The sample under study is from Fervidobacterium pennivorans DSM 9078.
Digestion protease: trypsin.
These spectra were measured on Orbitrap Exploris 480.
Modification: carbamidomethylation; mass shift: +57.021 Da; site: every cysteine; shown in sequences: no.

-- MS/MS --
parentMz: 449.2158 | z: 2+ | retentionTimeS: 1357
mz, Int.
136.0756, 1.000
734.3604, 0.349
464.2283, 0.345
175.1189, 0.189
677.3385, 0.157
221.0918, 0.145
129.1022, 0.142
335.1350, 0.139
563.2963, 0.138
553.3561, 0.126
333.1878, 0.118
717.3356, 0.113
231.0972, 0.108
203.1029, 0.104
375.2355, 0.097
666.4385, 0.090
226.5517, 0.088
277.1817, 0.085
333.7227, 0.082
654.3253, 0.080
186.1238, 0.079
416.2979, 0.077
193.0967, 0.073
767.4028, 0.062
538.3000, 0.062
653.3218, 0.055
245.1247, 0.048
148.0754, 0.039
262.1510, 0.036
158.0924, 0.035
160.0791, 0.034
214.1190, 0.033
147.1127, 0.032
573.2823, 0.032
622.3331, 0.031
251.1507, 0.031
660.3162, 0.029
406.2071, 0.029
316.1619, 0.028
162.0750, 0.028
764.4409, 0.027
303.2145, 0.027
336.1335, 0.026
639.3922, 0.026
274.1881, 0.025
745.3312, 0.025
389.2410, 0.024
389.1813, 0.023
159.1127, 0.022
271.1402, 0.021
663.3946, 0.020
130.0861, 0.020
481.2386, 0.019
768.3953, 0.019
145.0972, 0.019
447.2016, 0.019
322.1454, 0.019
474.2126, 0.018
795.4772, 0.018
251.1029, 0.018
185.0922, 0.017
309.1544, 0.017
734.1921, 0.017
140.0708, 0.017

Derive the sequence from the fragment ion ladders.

The 2+ precursor ion, m/z 449.2158, has neutral mass 896.417 Da.

From the C-terminus, the y series, with water plus one proton (19.018) as its origin:
y1 175.1189: +156.1011 = R
y2 262.1510: +87.0321 = S
y3 333.1878: +71.0368 = A
y4 464.2283: +131.0405 = M
y5 563.2963: +99.0680 = V
y6 677.3385: +114.0422 = N
y7 734.3604: +57.0219 = G
From the last y ion up to MH+: 163.06 = Y

Start at 1.007 (a proton) and follow the b series from the N-terminus:
b2 221.0918: +220.0845 = a gap that fits G + Y (order open)
b3 335.1350: +114.0432 = N

Result: YGNVMASR, 896.417 Da (calculated).

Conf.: 99%
Ion assignments: 136.0756 = immonium Y, 158.0924 = y1-17, 175.1189 = y1, 186.1238 = int. NV-28, 193.0967 = a2, 214.1190 = int. NV, 221.0918 = b2, 245.1247 = y2-17, 262.1510 = y2, 271.1402 = int. GNV, 316.1619 = y3-17, 333.1878 = y3, 335.1350 = b3, 447.2016 = y4-17, 464.2283 = y4, 563.2963 = y5, 660.3162 = y6-17, 677.3385 = y6, 717.3356 = y7-17, 734.3604 = y7